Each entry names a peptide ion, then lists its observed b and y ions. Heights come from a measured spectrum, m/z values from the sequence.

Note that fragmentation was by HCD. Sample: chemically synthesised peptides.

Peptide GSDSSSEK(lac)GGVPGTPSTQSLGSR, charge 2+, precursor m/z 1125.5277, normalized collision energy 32
175.119	15	y(1)
262.151	3	y(2)
319.172	6	y(3)
519.289	3	y(5)
521.184	3	b(6)
748.395	17	y(7)
850.342	16	b(8)
907.364	8	b(9)
932.480	39	y(9)
966.445	9	b(20)^2+
1033.527	12	y(10)
1063.454	20	b(11)
1090.549	8	y(11)
1187.601	100	y(12)
1343.691	6	y(14)
1400.713	4	y(15)

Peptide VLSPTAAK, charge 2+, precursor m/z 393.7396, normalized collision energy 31
147.113	13	y(1)
213.160	32	b(2)
218.150	7	y(2)
287.663	3	y(6)^2+
289.187	5	y(3)
300.192	2	b(3)
390.235	5	y(4)
487.287	23	y(5)
498.292	1	b(5)
574.320	100	y(6)
687.404	23	y(7)

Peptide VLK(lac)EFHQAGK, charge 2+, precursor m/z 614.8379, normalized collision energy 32
147.113	58	y(1)
204.134	47	y(2)
213.160	42	b(2)
275.171	33	y(3)
403.230	48	y(4)
413.276	32	b(3)
508.762	47	y(8)^2+
540.289	26	y(5)
541.785	4	b(9)^2+
542.318	5	b(4)
565.304	60	y(9)^2+
687.357	32	y(6)
689.387	9	b(5)
816.400	74	y(7)
826.446	3	b(6)
954.504	10	b(7)
1016.516	100	y(8)
1025.542	3	b(8)
1082.563	6	b(9)
1129.600	8	y(9)

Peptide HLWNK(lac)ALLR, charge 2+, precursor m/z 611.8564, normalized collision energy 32
175.119	27	y(1)
251.150	91	b(2)
288.203	11	y(2)
393.745	1	y(6)^2+
401.287	3	y(3)
411.716	4	b(6)^2+
437.230	8	b(3)
472.324	5	y(4)
486.785	1	y(7)^2+
543.327	4	y(8)^2+
551.273	3	b(4)
672.440	8	y(5)
751.389	2	b(5)
786.483	25	y(6)
822.426	3	b(6)
935.510	3	b(7)
972.562	100	y(7)
1085.647	41	y(8)